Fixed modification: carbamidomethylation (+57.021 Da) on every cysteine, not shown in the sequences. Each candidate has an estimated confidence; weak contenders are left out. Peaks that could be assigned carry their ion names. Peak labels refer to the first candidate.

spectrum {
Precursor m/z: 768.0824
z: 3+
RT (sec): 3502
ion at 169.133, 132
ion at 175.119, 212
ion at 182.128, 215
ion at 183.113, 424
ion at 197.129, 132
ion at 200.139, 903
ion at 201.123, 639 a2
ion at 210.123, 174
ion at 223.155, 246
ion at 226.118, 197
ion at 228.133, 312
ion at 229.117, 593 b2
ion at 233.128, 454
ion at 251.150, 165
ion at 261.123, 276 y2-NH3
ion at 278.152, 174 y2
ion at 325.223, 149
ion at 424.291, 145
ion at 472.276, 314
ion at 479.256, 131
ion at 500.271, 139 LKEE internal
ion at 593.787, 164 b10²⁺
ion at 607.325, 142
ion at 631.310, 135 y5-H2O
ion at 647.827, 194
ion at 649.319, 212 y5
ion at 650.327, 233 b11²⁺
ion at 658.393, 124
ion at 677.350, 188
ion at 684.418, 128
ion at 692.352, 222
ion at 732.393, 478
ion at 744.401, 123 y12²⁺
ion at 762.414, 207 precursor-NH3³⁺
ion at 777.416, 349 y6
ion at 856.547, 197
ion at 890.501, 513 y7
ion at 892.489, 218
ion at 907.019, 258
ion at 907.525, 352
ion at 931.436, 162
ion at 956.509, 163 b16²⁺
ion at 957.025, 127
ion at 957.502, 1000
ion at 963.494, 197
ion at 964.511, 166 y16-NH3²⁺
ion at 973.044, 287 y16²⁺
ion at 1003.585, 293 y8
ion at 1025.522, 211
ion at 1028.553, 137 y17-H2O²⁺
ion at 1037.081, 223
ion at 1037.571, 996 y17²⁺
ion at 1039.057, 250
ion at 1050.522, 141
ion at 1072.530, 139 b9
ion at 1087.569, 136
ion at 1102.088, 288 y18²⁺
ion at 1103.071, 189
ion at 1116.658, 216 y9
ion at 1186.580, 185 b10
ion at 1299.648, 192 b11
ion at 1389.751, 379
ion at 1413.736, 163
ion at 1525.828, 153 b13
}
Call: VEESTLRQENLLLKEEIMK, 99%
Calculated mass: 2301.2250 Da
Matched intensity: 41%
Cleavages seen: 12 of 18
Protein match: MSP domain-containing protein (100114006, A0A7M7G1Q1)
Location: 191-209
Measured neutral mass: 2301.225 Da
Likely co-fragmented peptide: QVPYPVKVPVHVPQPYPVEK, charge 3, m/z 767.44; its peaks: b2 228.133, y4 472.276, y6 732.393, y8 957.502, y12 1389.751

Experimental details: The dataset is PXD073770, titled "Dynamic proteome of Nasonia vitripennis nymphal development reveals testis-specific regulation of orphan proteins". Sample organism: Nasonia vitripennis. The proteins had been digested by trypsin. Measured on Q Exactive HF.